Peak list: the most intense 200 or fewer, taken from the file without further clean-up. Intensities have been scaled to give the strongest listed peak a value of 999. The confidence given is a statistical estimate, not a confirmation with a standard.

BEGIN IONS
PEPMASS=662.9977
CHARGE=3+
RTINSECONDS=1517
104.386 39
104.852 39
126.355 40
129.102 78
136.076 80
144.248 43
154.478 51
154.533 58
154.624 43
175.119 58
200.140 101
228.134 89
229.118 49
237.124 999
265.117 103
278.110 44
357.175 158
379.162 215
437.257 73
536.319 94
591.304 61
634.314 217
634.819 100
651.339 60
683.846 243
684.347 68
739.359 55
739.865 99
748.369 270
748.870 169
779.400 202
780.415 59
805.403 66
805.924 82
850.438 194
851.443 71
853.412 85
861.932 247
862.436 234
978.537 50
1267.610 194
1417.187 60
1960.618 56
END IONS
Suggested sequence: TYNIEVSSDKAQDVYVR (confident, 99%)
Modified residues: none
Monoisotopic mass: 1985.9694 Da
Precursor mass error: +0.9 ppm
Share of listed intensity explained: 86%
Cleavages seen: 12 of 16
Neutral mass: 1985.971 Da
Specificity: one end was not made by the enzyme
Ion assignments: 136.076 imm(Y), 175.119 y1, 200.140 internal-KA, 228.134 internal-NI, 229.118 internal-EV, 237.124 a2, 265.117 b2, 278.110 internal-YN, 357.175 internal-NIE, 379.162 b3, 437.257 y3, 536.319 y4, 634.314 y11++, 634.819 y11++ iso1, 651.339 y5, 683.846 y12++, 684.347 y12++ iso1, 739.359 y13-H2O++, 739.865 y13-NH3++, 748.369 y13++, 748.870 y13++ iso1, 779.400 y6, 850.438 y7, 851.443 y7 iso1, 853.412 y15-NH3++, 861.932 y15++, 862.436 y15++ iso1, 978.537 y8, 1267.610 y11

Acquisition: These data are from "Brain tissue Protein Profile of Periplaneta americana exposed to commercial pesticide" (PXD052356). The sample was taken from Periplaneta americana. Sample conditions: material: brain tissue; treatment: commercial pesticide (Laxman Rekha). Enzymatic digestion was performed using trypsin. Run on Q Exactive, fragmented with HCD.